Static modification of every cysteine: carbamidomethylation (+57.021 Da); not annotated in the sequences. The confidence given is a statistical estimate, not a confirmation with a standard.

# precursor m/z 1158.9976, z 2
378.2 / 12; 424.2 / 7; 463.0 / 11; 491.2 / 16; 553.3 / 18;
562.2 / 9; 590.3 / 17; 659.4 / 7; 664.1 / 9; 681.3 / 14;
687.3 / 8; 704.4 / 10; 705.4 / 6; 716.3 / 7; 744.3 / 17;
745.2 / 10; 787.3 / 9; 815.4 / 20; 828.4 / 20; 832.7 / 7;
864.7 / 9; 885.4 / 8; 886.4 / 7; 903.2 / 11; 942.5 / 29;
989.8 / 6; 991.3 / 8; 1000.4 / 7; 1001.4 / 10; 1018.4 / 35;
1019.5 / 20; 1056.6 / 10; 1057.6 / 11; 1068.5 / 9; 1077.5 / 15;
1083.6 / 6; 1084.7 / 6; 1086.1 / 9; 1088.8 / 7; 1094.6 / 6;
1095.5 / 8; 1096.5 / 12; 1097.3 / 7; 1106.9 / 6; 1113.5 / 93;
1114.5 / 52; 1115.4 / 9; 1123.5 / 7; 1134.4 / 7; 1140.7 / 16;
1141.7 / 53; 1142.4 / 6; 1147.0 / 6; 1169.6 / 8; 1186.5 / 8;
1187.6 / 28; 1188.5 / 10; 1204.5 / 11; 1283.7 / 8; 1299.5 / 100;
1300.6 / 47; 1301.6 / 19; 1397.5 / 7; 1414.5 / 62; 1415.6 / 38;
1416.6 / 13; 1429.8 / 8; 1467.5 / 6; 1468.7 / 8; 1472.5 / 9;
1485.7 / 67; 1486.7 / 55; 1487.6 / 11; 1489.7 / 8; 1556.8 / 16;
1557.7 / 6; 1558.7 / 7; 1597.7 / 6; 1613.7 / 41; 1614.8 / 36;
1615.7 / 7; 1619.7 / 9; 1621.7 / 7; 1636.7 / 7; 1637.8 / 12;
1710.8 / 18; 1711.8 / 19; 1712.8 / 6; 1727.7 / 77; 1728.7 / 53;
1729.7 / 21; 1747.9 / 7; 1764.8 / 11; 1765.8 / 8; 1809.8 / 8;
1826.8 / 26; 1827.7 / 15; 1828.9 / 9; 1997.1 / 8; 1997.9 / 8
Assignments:
- y3, 424.2
- y4, 553.3
- y5, 681.3
- y6, 828.4
- y7, 942.5
- y8, 1056.6
- y9, 1113.5
- y10, 1299.5
- y11, 1414.5
- y12, 1485.7
- y13, 1556.8
- y14, 1613.7
- y15, 1727.7
- y15(2+), 864.7
- y16, 1826.8
- b3, 378.2
- b4, 491.2
- b5, 590.3
- b6, 704.4
- b10, 1018.4
- b11, 1204.5
- b14, 1489.7
- b15, 1636.7
- b16, 1764.8
- y9-H2O, 1095.5
- y9-NH3, 1096.5
- y11-NH3, 1397.5
- y12-NH3, 1468.7
- y15-NH3, 1710.8
- y16-NH3, 1809.8
- b6-NH3, 687.3
- b7-NH3, 744.3
- b8-NH3, 815.4
- b9-H2O, 885.4
- b10-H2O, 1000.4
- b10-NH3, 1001.4
- b11-H2O, 1186.5
- b11-NH3, 1187.6
- b14-NH3, 1472.5
- b15-NH3, 1619.7
- a5, 562.2
- b6 M+1, 705.4
- b7-NH3 M+1, 745.2
- b10 M+1, 1019.5
- y9-NH3 M+1, 1097.3
- y9 M+1, 1114.5
- b11-NH3 M+1, 1188.5
- y10 M+1, 1300.6
- y11 M+1, 1415.6
- y12 M+1, 1486.7
- y13 M+1, 1557.7
- y14 M+1, 1614.8
- y15-NH3 M+1, 1711.8
- y15 M+1, 1728.7
- b16 M+1, 1765.8
- y16 M+1, 1827.7
Possible peptides: {"CCGLVNGAADWGNNFQENYK": 0.99}
Formula: C98H141N29O33S2
Precursor mass error: +5.1 ppm
Cleavages seen: 15 of 19
Protein: Tetraspanin (TSPAN8, A0A8C0S7T2)
Taxon: Canis lupus
Observed mass: 2315.981 Da

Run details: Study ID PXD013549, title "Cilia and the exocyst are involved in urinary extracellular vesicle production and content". organism=Canis lupus familiaris. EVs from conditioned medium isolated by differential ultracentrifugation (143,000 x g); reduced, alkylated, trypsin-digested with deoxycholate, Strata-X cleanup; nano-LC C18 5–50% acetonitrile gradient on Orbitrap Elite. Experimental condition: strain: MDCK; material: extracellular vesicles from conditioned medium; medium: MEM with 5% exosome-depleted FBS; extract: ultracentrifugation pellet, tryptic digest. enzyme=trypsin. Data acquired on LTQ Orbitrap Elite. Fragment tolerance: 0.5 m/z.